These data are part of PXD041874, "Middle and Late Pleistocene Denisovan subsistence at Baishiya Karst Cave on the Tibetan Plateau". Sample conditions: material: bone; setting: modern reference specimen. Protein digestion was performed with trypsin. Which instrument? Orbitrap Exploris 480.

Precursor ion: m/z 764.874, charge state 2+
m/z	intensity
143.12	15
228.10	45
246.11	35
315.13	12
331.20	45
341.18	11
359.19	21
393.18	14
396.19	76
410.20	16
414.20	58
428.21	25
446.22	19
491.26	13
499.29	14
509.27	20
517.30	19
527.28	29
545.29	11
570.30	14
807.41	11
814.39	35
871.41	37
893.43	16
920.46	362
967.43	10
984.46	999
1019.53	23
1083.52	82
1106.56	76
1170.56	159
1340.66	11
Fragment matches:
mz,ion
570.30,y6+
814.39,y8+
871.41,y9+
984.46,y10+
1083.52,y11+
1170.56,y12+
1340.66,y14+
246.11,b3+
359.19,b4+
446.22,b5+
545.29,b6+
807.41,y9-CH4SO+
920.46,y10-CH4SO+
967.43,y10-NH3+
1019.53,y11-CH4SO+
1106.56,y12-CH4SO+
228.10,b3-H2O+
341.18,b4-H2O+
428.21,b5-H2O+
527.28,b6-H2O+
331.20,a4+
517.30,a6+
Top candidate: STGISVP[Oxidation]GPM[Oxidation]GPSGPR
Confidence: 0.65
Could also be: STGISVP[Oxidation]GP[Oxidation]MGPSGPR (0.20)
The peaks do not settle the modification site.